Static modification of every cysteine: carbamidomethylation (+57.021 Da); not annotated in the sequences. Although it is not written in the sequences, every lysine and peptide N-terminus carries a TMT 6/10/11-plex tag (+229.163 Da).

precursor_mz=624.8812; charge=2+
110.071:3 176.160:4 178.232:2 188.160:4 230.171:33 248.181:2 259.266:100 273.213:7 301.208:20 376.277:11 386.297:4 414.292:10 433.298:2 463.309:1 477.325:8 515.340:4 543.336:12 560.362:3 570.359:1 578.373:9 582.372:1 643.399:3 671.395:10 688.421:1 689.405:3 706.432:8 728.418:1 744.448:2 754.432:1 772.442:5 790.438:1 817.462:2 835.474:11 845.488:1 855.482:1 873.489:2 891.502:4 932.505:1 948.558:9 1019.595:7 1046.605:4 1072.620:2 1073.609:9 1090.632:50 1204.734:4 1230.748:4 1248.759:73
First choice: AIEQTTK (prob. 99%)
Modified residues: only the fixed ones | Precursor error: -1.0 ppm | Explained intensity: 55% | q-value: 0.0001
Fragment annotation: 230.17 tag ion, 273.21 a1, 301.21 b1, 376.28 y1, 386.30 a2, 414.29 b2, 477.33 y2, 515.34 a3, 543.34 b3, 560.36 y3-H2O, 578.37 y3, 643.40 a4, 671.40 b4, 688.42 y4-H2O, 689.41 y4-NH3, 706.43 y4, 744.45 a5, 754.43 b5-H2O, 772.44 b5, 817.46 y5-H2O, 835.47 y5, 855.48 b6-H2O, 873.49 b6, 948.56 y6, 1248.76 precursor

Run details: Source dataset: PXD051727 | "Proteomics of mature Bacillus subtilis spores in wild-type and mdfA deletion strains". Taxon: Bacillus subtilis PY79. Protein digestion was performed with trypsin. MS instrument: Orbitrap Fusion.